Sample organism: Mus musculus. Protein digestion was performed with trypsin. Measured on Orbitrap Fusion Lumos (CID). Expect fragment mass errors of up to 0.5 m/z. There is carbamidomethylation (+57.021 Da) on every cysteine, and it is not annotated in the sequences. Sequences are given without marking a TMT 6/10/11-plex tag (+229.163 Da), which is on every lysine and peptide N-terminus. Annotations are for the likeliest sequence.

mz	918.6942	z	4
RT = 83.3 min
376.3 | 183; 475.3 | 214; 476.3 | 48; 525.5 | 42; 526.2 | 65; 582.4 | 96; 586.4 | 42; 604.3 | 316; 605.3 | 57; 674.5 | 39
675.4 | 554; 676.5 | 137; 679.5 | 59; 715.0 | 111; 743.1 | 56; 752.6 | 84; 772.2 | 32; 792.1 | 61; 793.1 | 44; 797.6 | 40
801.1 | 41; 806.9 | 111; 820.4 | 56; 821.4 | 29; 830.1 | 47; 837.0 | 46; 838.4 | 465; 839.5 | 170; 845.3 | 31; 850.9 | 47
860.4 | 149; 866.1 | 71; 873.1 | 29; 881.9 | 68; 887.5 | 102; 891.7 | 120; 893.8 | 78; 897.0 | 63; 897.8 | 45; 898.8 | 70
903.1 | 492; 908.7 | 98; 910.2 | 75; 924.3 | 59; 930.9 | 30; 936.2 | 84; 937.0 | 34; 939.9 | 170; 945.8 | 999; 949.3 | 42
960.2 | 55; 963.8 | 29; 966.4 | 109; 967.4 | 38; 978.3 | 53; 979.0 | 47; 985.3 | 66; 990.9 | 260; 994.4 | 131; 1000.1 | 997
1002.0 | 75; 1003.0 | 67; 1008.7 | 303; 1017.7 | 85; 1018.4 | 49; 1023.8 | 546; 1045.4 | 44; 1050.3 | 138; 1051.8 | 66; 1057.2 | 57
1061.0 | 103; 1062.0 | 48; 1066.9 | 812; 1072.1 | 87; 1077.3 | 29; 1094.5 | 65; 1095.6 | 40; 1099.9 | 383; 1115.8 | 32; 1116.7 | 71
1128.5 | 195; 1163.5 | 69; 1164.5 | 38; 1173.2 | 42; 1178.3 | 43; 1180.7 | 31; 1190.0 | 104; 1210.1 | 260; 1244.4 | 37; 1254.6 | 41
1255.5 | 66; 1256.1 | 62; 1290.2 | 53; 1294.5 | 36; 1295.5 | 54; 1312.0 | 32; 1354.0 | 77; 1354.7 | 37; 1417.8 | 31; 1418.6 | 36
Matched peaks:
376.3  y1 +K
475.3  y2 +V
604.3  y3 +E
675.4  y4 +A
838.4  y5 +Y
966.4  y6 +Q
1094.5  y7 +Q
1254.6  y8 +C
891.7  y12++
1008.7  y14++ +PH
1190.0  y17++ +M[+15.9949]TN
1050.3  b7
1163.5  b8 +L
582.4  b8++
1294.5  b9 +M
715.0  b16+++
1128.5  b17++ +L
752.6  b17+++
806.9  b18+++ +Y
860.4  b19+++ +C
903.1  b20+++ +Q
1023.8  b23+++ +QYA
1066.9  b24+++ +E
1099.9  b25+++ +V
586.4  y3-H2O
820.4  y5-H2O
945.8  b14++ or b21+++
476.3  y2 isotope
605.3  y3 isotope
676.5  y4 isotope
839.5  y5 isotope
967.4  y6 isotope
1095.6  y7 isotope
1164.5  b8 isotope
Assignment: AAFCLEELMM[+15.9949]TNPHNHLYCQQYAEVK - moderate, 75%; else AAFCLEELM[+15.9949]MTNPHNHLYCQQYAEVK - very low, 25%
The peaks do not settle the modification site.
Protein's organism: Mus musculus